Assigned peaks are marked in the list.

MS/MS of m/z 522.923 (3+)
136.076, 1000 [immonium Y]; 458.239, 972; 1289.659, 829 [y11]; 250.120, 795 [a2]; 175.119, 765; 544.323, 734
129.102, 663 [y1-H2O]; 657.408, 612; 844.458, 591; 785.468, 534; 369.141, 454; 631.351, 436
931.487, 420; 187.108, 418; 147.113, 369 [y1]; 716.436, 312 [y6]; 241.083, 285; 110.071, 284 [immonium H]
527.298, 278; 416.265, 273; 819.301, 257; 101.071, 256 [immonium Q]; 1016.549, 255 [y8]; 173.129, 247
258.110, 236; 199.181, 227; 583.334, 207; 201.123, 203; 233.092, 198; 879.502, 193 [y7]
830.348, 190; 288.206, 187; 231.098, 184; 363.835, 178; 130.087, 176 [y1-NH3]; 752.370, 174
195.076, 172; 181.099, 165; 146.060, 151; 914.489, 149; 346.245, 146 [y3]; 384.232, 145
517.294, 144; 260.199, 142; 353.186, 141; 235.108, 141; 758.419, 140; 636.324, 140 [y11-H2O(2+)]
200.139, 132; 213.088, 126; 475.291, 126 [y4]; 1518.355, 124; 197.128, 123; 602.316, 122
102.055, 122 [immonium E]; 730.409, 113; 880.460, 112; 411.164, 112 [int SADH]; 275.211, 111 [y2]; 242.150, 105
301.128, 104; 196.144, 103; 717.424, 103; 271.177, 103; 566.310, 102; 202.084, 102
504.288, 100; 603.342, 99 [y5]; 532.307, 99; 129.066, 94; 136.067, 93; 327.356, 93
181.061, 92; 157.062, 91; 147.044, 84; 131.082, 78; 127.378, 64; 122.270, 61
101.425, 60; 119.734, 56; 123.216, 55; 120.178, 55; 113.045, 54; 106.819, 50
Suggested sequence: NYSADHYLQEAKK, firm
PTMs: none; Explained intensity: 31%; From protein: AF4/FMR2 family member 4 (AFF4, Q9UHB7); Order not shown by the fragments: N1-Y2, S3-D5

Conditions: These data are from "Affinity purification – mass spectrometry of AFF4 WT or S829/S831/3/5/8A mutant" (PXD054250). Taxonomy: Homo sapiens. Sample details: strain: HEK293T; material: cells; treatment: insulin; dose: 100 nM; time: 30 min; extract: anti-FLAG immunoprecipitation. Proteins were digested with trypsin. Which instrument? Orbitrap Fusion Lumos. The software merged each recognised isotope cluster into one peak at charge 1.